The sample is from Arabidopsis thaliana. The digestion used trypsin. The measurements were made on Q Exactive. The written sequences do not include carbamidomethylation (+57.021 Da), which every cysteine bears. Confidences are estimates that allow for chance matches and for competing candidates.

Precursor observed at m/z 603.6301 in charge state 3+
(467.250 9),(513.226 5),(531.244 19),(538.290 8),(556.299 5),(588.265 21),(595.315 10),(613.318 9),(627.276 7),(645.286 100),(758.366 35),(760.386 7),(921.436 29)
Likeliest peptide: ELELAGFQYLGGPDDGK [99%]
Modifications: none; Chemical formula: C81H121N19O28; Error: +3.1 ppm; Share of listed intensity explained: 100%; Precursor neutral mass: 1807.868 Da
Explained peaks:
(467.250 9) <b4-18>,(513.226 5) <y5-18>,(531.244 19) <y5>,(538.290 8) <b5-18>,(556.299 5) <b5>,(588.265 21) <y6>,(595.315 10) <b6-18>,(613.318 9) <b6>,(627.276 7) <y7-18>,(645.286 100) <y7>,(758.366 35) <y8>,(760.386 7) <b7>,(921.436 29) <y9>